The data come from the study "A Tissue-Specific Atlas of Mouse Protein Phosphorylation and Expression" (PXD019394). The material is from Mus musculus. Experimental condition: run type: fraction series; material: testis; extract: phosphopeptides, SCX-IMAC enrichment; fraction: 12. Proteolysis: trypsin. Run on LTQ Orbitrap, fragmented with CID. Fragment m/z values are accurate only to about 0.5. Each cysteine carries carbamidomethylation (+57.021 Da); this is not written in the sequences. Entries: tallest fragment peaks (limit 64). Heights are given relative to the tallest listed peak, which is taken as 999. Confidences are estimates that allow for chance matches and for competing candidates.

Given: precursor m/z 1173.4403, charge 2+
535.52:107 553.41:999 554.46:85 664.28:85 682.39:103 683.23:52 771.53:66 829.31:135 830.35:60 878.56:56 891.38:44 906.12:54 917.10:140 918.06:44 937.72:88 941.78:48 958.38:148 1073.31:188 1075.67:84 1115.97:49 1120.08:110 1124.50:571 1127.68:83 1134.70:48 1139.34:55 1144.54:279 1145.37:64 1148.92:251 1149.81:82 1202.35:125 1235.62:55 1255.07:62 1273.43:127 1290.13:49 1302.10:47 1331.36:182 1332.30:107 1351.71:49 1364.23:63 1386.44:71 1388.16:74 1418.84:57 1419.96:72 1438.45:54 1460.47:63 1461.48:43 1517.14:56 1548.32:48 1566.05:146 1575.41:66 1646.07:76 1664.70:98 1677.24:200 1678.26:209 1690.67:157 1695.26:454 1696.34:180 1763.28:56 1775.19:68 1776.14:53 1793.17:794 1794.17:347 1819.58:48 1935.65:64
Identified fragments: 553.41 y5; 682.39 y6 +E; 829.31 y7 +F; 958.38 y8 +E; 1073.31 y9 +D; 1202.35 y10 +E; 1331.36 y11 +E; 1460.47 y12 +E; 1690.67 y14 +DD; 1819.58 y15 +E; 1273.43 b10; 1388.16 b11 +D; 1517.14 b12 +E; 1793.17 b14 +FE; 664.28 y6-H2O; 917.10 b8-H3PO4; 1255.07 b10-H2O; 1290.13 b11-H3PO4; 1695.26 b14-H3PO4; 1124.50 precursor-H3PO4(2+); 554.46 y5 M+1; 683.23 y6 M+1; 830.35 y7 M+1; 918.06 b8-H3PO4 M+1; 1332.30 y11 M+1; 1461.48 y12 M+1; 1696.34 b14-H3PO4 M+1; 1794.17 b14 M+1
Peptide matches:
1. S(+79.97)DEDEDDEEEDEFEPPIVK: confident, 99%
Modifications: phosphorylation on S1
Molecular formula: C94H137N20O48P
Calculated monoisotopic mass: 2344.8632 Da
Precursor mass error: +1.2 ppm
Matched intensity: 64%
Bonds covered: 10 of 18
Protein's organism: Mus musculus
Cleavage: one end was not made by the enzyme
Order not fixed by the main ion series: S1-D4, P15-K19